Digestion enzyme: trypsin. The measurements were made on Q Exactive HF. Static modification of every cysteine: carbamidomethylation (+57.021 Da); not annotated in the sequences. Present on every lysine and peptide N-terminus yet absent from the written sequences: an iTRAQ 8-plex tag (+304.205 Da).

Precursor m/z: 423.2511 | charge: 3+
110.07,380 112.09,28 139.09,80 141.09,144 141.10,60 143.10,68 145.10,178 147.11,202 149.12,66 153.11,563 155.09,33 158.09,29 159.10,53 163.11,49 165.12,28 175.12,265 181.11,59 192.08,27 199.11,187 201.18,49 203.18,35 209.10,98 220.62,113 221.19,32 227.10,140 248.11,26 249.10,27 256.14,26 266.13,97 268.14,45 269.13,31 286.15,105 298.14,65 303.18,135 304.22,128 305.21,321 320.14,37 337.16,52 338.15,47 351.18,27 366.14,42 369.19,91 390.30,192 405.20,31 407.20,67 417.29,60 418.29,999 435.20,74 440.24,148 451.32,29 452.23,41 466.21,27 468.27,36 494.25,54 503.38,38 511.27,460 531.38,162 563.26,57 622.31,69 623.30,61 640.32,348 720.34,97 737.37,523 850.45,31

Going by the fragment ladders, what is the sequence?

Precursor m/z = 423.2511, charge = 3+, neutral mass = 1266.731 Da.

The y series is read from the C-terminus and starts from water plus a proton (19.018):
y1 175.12: +156.10 = R
y2 303.18: +128.06 = Q
y3 440.24: +137.06 = H
y4 511.27: +71.03 = A
y5 640.32: +129.05 = E
y6 737.37: +97.05 = P
y7 850.45: +113.08 = L/I
Taking the last y ion from MH+ leaves 417.29 = L/I with the terminal +304.21

Series: b; read from: N-terminus; start: a proton (1.007):
b1 418.29: +417.28 = L/I with the terminal +304.21
b2 531.38: +113.09 = L/I

The spectrum matches ILPEAHQR, whose calculated mass is 1266.735 Da. The masses do not tell L from I, so that choice is not read from the ladders.

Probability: 0.99
Annotation:
175.12,y1
303.18,y2
440.24,y3
220.62,y3^2+
511.27,y4
256.14,y4^2+
640.32,y5
737.37,y6
369.19,y6^2+
850.45,y7
418.29,b1
531.38,b2
158.09,y1-NH3
286.15,y2-NH3
494.25,y4-NH3
622.31,y5-H2O
623.30,y5-NH3
720.34,y6-NH3
390.30,a1
503.38,a2
181.11,internal AH-CO
199.11,internal PE-CO
209.10,internal AH
227.10,internal PE
266.13,internal HQ
298.14,internal PEA
320.14,internal EAH-H2O
337.16,internal AHQ
338.15,internal EAH
435.20,internal PEAH
466.21,internal EAHQ
563.26,internal PEAHQ
110.07,imm. H
112.09,imm. R-NH3